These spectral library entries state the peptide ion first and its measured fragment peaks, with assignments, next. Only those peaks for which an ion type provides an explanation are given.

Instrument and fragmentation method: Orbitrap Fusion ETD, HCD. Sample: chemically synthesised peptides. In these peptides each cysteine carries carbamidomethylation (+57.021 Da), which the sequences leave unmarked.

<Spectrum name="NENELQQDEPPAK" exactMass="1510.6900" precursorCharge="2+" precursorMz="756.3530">
<m_z>102.05 129.10 147.11 216.10 226.08 244.09 315.20 357.17 358.13 412.25 487.18 501.20 523.29 541.30 656.32 747.34 784.39 895.42 912.43 1025.52 1154.56 1268.61</m_z>
<h>3 6 7 9 7 35 6 5 5 100 16 7 4 6 14 17 21 19 29 22 7 14</h>
<ion>"imm. E" "y1-H2O" "y1" "a2" "b2-H2O" "b2" "y3" "internal NEL" "b3" "y4" "b4" "internal QQDE" "y5-H2O" "y5" "y6" "p-H2O(2+)" "y7" "y8-NH3" "y8" "y9" "y10" "y11"</ion>
</Spectrum>
How sure: 0.99

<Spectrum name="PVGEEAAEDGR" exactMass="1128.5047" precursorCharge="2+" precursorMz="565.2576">
<m_z>102.05 169.13 197.13 232.14 254.15 383.19 516.74 547.24 556.26 618.29 747.33 876.36 933.39 1032.46</m_z>
<h>4 64 31 20 4 4 16 18 19 15 19 5 100 28</h>
<ion>"imm. E" "a2" "b2" "y2" "b3" "b4" "y10(2+)" "y5" "p-H2O(2+)" "y6" "y7" "y8" "y9" "y10"</ion>
</Spectrum>
How sure: 0.99